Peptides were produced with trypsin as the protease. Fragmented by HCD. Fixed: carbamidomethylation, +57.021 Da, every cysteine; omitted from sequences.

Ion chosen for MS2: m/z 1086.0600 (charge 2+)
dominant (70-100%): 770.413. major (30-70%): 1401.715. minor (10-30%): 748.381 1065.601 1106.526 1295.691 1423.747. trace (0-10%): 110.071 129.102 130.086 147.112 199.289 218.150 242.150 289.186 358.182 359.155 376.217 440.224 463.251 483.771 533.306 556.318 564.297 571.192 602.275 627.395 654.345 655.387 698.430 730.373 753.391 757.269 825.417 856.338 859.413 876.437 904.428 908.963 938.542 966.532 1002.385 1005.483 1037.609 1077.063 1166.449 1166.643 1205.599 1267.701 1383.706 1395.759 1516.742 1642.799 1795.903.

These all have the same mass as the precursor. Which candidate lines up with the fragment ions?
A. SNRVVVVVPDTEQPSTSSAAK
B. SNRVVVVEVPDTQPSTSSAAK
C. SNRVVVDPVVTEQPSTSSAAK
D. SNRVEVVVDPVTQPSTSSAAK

Candidate C: SNRVVVDPVVTEQPSTSSAAK.

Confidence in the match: 90%
Interpreted peaks: 129.102: y1-H2O, 130.086: y1-NH3, 147.112: y1, 218.150: y2, 289.186: y3, 358.182: b3, 359.155: internal TEQ, 376.217: y4, 440.224: b4-NH3, 463.251: y5, 533.306: b10++, 556.318: b5, 564.297: y6, 627.395: a6, 654.345: internal PVVTEQ, 655.387: b6, 730.373: y8-H2O, 748.381: y8, 753.391: b7-NH3, 770.413: b7, 859.413: y9-NH3, 876.437: y9, 938.542: a9, 966.532: b9, 1005.483: y10, 1037.609: a10, 1065.601: b10, 1077.063: p-H2O++, 1106.526: y11, 1166.643: b11, 1205.599: y12, 1267.701: a12, 1295.691: b12, 1383.706: y14-H2O, 1395.759: a13, 1401.715: y14, 1423.747: b13, 1516.742: y15, 1795.903: b17